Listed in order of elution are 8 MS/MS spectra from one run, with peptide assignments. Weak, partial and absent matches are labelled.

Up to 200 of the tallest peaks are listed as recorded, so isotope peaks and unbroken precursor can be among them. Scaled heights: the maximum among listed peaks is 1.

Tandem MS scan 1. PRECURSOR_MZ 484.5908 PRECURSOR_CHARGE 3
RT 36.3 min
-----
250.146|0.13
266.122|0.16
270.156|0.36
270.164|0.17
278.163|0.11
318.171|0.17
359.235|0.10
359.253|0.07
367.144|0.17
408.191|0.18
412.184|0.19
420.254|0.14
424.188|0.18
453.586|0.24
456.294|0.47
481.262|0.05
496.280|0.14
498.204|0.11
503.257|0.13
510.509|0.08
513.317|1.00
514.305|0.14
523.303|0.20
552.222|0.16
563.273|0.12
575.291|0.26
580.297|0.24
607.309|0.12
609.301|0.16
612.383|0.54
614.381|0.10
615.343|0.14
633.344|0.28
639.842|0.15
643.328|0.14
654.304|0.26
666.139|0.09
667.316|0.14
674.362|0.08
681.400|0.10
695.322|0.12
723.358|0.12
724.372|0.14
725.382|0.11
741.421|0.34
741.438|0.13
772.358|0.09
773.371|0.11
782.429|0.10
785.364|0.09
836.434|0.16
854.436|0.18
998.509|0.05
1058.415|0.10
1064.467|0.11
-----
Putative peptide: WKGHAMEVGPLAR, probability 99%
Residues the ladder does not order: K2-A5, L11-R13
Annotated peaks: 359.235 y3, 412.184 b7-NH3++, 456.294 y4, 496.280 y5-NH3, 513.317 y5, 563.273 b5-NH3, 580.297 b5, 612.383 y6, 633.344 y12++, 741.421 y7

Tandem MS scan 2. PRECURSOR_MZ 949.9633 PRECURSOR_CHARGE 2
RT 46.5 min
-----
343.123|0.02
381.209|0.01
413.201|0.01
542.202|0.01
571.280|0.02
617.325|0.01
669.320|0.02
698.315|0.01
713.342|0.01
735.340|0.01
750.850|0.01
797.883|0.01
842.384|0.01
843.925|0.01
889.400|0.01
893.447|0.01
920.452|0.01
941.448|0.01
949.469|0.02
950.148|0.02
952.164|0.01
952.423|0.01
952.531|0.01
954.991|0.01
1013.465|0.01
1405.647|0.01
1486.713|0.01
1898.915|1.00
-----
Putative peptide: DVTPEDAERYQTIYAK, probability 90%
Residues the ladder does not order: D1-P4, E5-R9, Y10-T12, Y14-K16
Annotated peaks: 381.209 y3, 413.201 b4, 735.340 y12-NH3++, 750.850 b13-H2O++, 941.448 precursor-NH3++, 1013.465 b9, 1405.647 b12, 1486.713 y12, 1898.915 precursor

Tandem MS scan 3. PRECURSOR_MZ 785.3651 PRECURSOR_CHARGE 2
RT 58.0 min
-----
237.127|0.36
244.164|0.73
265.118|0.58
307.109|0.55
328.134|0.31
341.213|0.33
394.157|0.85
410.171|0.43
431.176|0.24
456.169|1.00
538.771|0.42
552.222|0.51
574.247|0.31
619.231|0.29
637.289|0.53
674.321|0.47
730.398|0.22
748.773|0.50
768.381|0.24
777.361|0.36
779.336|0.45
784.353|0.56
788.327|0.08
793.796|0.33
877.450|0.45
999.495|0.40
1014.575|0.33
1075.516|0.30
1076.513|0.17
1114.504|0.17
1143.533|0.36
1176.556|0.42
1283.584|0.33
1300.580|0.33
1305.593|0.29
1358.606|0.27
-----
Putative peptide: TYETPGFDNGFPPK, probability 90%
Residues the ladder does not order: T1-Y2, P5-F11, P13-K14
Annotated peaks: 237.127 a2, 244.164 y2, 265.118 b2, 341.213 y3, 394.157 b3, 574.247 b5-H2O, 1075.516 y10, 1076.513 y10 isotope, 1176.556 y11, 1305.593 y12

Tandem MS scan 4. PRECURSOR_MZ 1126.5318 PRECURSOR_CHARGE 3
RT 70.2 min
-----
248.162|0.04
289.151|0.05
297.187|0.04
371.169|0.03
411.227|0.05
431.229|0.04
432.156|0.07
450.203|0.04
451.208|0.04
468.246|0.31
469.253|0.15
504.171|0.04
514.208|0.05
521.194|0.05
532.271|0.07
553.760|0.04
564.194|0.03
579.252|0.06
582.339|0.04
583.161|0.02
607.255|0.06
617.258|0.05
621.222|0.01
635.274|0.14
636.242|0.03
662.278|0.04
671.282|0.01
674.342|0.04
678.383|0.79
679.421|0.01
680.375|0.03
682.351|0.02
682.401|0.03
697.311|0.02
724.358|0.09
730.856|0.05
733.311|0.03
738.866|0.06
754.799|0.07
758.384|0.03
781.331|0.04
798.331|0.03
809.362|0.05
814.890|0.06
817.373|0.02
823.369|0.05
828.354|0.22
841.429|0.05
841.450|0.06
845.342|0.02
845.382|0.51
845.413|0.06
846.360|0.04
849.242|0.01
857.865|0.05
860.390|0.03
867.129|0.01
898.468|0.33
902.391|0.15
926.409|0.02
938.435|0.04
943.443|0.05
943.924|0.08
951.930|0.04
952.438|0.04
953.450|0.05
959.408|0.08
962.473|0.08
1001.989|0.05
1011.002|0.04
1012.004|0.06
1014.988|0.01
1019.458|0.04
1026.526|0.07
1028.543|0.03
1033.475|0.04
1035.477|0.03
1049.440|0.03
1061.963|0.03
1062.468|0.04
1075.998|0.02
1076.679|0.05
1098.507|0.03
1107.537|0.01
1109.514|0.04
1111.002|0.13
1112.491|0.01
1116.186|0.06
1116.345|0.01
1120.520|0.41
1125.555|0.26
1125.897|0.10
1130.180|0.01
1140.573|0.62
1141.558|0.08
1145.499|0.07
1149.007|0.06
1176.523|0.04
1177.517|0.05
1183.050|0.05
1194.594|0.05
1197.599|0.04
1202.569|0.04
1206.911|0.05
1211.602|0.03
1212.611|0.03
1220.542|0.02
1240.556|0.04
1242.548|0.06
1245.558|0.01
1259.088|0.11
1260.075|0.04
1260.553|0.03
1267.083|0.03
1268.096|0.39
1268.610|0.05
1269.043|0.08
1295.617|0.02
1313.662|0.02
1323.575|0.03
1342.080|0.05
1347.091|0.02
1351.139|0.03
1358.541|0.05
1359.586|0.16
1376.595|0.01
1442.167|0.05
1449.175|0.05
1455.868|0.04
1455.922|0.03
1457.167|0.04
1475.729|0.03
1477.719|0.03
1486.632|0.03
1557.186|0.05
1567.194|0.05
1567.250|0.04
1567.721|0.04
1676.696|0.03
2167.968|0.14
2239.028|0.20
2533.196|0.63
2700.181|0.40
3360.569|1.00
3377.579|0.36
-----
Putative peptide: YGDANNPIPAETDPNYAVYTANQGYPIGYTK, probability 90%
Residues the ladder does not order: Y1-N5, N6-I8, P9-A10, E11-V18, Y19-T20, P26-I27, T30-K31
Annotated peaks: 248.162 y2, 371.169 internal ANQG, 411.227 y3, 431.229 internal GYPI, 450.203 internal YTAN, 468.246 y4, 469.253 y4 isotope, 504.171 b5-NH3, 521.194 b5, 678.383 y6, 814.890 y15-NH3++, 828.354 b8-NH3, 841.450 y7, 845.382 b8, 898.468 y8, 953.450 y17-NH3++, 1001.989 y18-NH3++, 1026.526 y9, 1109.514 y20-H2O++, 1120.520 precursor-H2O+++, 1140.573 y10, 1183.050 y21++, 1194.594 y11-NH3, 1211.602 y11, 1212.611 y11 isotope, 1267.083 y23++, 1295.617 y12-NH3, 1475.729 y13, 1477.719 y27-NH3++, 2533.196 y23, 2700.181 b25, 3377.579 precursor

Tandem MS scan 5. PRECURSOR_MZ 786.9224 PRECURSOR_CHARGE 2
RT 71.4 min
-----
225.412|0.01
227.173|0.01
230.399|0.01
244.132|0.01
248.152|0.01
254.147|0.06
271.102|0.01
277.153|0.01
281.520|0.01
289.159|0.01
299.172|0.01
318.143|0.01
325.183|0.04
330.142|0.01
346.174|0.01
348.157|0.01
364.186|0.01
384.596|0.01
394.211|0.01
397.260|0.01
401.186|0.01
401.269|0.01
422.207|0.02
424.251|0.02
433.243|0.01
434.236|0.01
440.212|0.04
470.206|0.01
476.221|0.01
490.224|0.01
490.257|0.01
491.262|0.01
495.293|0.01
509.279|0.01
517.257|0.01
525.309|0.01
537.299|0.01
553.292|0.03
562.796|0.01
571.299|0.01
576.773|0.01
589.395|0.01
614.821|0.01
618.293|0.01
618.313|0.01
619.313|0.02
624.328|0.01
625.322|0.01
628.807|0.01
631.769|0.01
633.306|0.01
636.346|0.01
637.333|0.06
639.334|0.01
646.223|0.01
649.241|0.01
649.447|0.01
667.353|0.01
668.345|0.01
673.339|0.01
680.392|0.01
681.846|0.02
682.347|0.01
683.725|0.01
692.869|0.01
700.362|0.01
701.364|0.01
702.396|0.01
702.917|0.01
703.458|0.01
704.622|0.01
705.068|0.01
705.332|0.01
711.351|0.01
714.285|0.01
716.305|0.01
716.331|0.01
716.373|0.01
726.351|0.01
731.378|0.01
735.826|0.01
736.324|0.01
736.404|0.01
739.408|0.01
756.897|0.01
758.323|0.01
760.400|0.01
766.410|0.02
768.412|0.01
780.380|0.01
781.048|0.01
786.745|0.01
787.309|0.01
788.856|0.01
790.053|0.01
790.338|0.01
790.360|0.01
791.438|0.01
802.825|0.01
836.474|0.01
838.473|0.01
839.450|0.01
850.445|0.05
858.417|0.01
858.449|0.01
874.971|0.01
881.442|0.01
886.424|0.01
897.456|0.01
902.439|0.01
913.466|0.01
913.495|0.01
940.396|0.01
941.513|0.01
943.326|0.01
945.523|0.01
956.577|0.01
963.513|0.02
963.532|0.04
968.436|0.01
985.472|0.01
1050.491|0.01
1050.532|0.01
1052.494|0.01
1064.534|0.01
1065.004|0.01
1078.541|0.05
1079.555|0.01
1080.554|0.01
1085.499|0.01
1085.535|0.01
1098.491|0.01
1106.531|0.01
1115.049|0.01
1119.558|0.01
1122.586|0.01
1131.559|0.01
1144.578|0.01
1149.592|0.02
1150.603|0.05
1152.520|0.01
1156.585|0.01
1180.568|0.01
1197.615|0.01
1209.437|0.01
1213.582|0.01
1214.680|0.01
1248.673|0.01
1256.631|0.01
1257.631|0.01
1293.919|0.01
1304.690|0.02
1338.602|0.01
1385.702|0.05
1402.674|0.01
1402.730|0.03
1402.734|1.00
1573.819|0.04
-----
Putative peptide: AVPGVADLNVFGGQTK, probability 99%
Residues the ladder does not order: A1-V2, P3-G4, Q14-K16
Annotated peaks: 325.183 b4, 424.251 b5, 433.243 y4, 440.212 internal PGVAD, 490.257 y5, 495.293 b6, 619.313 y6-H2O, 637.333 y6, 692.869 y14-H2O++, 736.404 y7, 850.445 y8, 945.523 y9-H2O, 963.532 y9, 1078.541 y10, 1122.586 b12-H2O, 1131.559 y11-H2O, 1149.592 y11, 1197.615 b13, 1248.673 y12, 1385.702 y14-NH3, 1402.734 y14

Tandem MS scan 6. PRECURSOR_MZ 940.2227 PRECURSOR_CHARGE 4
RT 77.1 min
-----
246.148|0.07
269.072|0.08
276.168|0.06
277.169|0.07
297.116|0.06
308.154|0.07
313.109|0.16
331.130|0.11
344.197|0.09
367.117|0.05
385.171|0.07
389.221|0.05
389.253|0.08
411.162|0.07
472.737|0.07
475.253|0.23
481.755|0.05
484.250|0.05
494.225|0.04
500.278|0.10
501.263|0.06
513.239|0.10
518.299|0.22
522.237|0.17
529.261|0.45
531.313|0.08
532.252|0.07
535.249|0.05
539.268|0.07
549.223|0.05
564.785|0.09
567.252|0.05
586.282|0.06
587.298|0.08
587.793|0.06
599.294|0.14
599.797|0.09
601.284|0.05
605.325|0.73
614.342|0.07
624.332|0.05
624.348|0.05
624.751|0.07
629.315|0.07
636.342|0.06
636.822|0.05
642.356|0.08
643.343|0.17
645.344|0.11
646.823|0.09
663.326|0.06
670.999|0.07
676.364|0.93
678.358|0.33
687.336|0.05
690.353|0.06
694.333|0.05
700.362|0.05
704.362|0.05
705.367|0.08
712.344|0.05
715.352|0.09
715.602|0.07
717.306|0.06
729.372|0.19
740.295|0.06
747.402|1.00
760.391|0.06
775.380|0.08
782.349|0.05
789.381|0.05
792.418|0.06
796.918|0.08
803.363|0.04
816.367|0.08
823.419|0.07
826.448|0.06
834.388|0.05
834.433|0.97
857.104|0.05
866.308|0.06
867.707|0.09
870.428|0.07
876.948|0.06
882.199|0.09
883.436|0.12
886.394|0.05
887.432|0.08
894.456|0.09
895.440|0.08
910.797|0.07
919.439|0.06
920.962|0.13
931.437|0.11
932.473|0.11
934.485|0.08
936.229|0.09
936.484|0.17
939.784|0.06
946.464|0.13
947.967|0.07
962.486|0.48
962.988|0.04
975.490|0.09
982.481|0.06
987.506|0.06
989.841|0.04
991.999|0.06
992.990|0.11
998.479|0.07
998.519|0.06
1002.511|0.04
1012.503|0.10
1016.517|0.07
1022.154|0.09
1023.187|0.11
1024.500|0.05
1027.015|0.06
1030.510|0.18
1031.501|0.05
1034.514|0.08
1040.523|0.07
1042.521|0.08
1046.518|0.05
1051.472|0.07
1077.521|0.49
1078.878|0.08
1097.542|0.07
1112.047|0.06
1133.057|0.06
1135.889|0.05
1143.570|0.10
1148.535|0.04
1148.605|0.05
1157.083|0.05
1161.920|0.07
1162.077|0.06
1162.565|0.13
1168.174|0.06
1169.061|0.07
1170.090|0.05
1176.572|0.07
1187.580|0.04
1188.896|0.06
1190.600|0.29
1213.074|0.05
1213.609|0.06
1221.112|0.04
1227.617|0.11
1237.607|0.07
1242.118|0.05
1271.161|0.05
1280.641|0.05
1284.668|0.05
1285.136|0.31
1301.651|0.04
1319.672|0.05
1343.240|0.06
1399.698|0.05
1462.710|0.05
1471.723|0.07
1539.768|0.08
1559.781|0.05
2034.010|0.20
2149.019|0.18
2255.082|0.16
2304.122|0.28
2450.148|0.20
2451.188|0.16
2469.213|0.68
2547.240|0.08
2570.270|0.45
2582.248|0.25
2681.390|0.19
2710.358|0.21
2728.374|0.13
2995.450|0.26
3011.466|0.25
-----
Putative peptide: TIQGEISSDVPATFLQNHPNATFVLDQSAASELTR, probability 80%; alternatively TIQGEVSSEVPATFLQNHPNATFVLDQSAASELTR, probability 10%
Annotated peaks under the best match: 276.168 y2, 389.221 internal FLQ, 389.253 y3, 472.737 y9-H2O++, 475.253 internal FVLD, 481.755 y9++, 500.278 y4-H2O, 501.263 y4-NH3, 518.299 y4, 529.261 b5, 539.268 y10++, 587.298 y11-NH3++, 605.325 y5, 624.332 b6-H2O, 636.342 y12-H2O++, 636.822 y12-NH3++, 642.356 b6, 645.344 y12++, 676.364 y6, 712.344 b7-NH3, 729.372 b7, 747.402 y7, 760.391 y14-H2O++, 834.433 y8, 931.437 b9, 962.486 y9, 1002.511 a10, 1012.503 b10-H2O, 1027.015 y19-H2O++, 1030.510 b10, 1077.521 y10, 1190.600 y11, 1221.112 y22-H2O++, 1280.641 y23++, 1284.668 b24++, 1462.710 b27++, 1471.723 y27++, 1559.781 b15, 2304.122 b22-H2O, 2451.188 b23-H2O, 2469.213 b23, 2681.390 b25, 2710.358 y25-H2O, 2728.374 y25, 3011.466 b28

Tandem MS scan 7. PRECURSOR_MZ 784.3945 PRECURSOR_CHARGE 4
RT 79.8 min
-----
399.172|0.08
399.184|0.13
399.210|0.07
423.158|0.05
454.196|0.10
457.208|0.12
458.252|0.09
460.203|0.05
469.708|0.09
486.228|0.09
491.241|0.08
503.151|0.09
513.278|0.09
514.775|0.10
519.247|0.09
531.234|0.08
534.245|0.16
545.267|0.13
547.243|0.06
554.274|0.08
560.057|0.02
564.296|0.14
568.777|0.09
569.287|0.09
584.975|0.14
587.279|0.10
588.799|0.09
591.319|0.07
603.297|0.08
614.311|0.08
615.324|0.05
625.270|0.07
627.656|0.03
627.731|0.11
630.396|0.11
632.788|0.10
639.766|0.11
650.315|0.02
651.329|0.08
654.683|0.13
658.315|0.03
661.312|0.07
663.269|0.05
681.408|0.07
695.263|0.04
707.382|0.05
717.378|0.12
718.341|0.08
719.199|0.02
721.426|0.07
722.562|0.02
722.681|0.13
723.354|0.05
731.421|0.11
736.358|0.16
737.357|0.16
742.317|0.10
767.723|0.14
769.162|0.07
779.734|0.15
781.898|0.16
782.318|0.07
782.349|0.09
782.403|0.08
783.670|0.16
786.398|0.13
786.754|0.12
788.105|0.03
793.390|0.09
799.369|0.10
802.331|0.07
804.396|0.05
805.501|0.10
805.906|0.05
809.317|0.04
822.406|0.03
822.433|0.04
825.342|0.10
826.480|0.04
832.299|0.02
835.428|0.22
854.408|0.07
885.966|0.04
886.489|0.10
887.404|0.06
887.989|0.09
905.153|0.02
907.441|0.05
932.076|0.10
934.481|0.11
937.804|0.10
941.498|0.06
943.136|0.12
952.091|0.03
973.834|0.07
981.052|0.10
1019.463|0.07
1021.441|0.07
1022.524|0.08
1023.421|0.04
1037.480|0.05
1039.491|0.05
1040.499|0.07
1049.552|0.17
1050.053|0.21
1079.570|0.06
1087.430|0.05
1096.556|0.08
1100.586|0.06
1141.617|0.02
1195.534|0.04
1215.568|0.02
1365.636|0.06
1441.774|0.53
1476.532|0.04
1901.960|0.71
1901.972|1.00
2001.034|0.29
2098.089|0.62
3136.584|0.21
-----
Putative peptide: TDKDYLVSDPVMETVTTLTHEELDKVR, probability 90%
Residues the ladder does not order: T1-D4, Y5-L6, S8-D9, E13-V15, T16-T19, H20-E22, L23-R27
Annotated peaks: 460.203 b4, 513.278 y8++, 519.247 b9++, 630.396 y5, 718.341 b6-H2O, 736.358 b6, 835.428 b7, 885.966 y15++, 1019.463 b9-H2O, 1037.480 b9, 1049.552 y18++, 1050.053 y18++ isotope, 1441.774 y12, 1901.960 y16, 2001.034 y17, 2098.089 y18

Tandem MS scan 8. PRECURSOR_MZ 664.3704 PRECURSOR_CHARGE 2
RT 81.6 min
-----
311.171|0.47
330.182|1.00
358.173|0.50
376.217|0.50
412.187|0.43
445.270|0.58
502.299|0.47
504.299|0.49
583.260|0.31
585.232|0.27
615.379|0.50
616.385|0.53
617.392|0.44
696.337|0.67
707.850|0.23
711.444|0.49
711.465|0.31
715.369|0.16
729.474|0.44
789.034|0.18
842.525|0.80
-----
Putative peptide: (-17.03)-QVFQNLIGNALK, probability 90%
Residues the ladder does not order: Q1-F3, N5-L6, N9-K12
Annotated peaks: 330.182 a3, 358.173 b3, 445.270 y4, 502.299 y5, 583.260 b5-NH3, 615.379 y6, 696.337 b6-NH3, 711.444 y7-NH3, 842.525 y8

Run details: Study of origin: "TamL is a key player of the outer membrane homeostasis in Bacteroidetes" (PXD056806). Species sampled: Flavobacterium johnsoniae. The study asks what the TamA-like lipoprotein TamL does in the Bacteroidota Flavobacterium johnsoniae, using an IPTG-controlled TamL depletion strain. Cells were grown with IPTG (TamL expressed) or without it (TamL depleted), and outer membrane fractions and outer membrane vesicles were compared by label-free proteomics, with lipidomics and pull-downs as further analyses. Sample details: medium: CYE medium. Protein cleavage by trypsin. These spectra were measured on timsTOF Pro.